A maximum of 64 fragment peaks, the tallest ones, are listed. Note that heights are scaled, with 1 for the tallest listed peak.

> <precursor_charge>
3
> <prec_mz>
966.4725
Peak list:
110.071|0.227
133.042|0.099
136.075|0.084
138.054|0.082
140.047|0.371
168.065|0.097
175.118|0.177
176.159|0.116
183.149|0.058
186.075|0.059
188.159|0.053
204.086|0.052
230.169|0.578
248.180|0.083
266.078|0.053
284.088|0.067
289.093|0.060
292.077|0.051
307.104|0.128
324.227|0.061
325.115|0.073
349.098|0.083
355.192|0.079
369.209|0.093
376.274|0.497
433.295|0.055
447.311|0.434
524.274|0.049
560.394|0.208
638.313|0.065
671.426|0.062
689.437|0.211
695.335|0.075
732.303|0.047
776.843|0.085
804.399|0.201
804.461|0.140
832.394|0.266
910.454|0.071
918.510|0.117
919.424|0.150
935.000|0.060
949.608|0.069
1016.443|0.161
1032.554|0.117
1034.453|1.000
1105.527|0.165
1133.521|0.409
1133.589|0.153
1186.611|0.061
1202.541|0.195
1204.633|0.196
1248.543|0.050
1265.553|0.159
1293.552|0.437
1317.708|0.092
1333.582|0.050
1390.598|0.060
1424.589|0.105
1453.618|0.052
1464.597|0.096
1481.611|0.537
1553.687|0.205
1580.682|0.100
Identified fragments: Imm-H 110.071; Imm-C(cam) 133.042; Imm-Y 136.075; cleaved tag 230.169; int. C(cam)M 292.077; int. C(cam)MG 349.098; y1 376.274; y2 447.311; b2 524.274; y3 560.394; b3 638.313; y4-18 671.426; y4 689.437; b4 695.335; b11-18^2 732.303; a5 804.399; y5 804.461; b5 832.394; y6 918.510; b6 919.424; b7-18 1016.443; y7 1032.554; b7 1034.453; a8 1105.527; b8 1133.521; y8 1133.589; y9 1204.633; a9 1265.553; b9 1293.552; y10 1317.708; b10 1424.589; a11 1453.618; b11-17 1464.597; b11 1481.611; b12 1580.682
Assignment: (tmt)-YMNGHSDVC(cam)MGVIATNNDELAK(tmt) (prob. 99%)
Chemical formula: C116[13C]8H199N31[15N]2O40S3; Mass error: +1.2 ppm; Share of listed intensity explained: 73%; Backbone bonds with an ion: 20 of 21; Protein: cystathionine gamma-lyase (NEMVEDRAFT_v1g184363, A7S143)

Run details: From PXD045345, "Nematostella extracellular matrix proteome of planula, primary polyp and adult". This one is from Nematostella vectensis. Sample conditions: material: decellularized mesoglea (extracellular matrix). The proteins underwent trypsin digestion. The instrument used was Q Exactive.